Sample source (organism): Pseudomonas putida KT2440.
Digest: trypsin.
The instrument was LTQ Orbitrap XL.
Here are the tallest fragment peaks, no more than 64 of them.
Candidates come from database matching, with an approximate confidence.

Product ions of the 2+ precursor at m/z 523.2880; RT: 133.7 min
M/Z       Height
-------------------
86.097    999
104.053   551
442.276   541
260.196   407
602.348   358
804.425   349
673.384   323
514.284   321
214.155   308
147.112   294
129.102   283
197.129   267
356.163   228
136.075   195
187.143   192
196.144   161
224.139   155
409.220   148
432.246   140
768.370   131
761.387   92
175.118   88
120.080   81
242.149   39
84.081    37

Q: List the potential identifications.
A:
* QLMAGIGDLK - 99%

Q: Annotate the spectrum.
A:
  86.097 L/I immonium
  104.053 M immonium
  260.196 y2
  602.348 y6
  804.425 y8
  673.384 y7
  514.284 precursor-H2O++
  214.155 a2
  147.112 y1
  129.102 y1-H2O
  356.163 b3-NH3
  224.139 b2-H2O
  432.246 y4
  768.370 b8-H2O
  242.149 b2
  84.081 K-NH3 immonium

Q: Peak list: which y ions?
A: y1, y2, y4, y6, y7 and y8.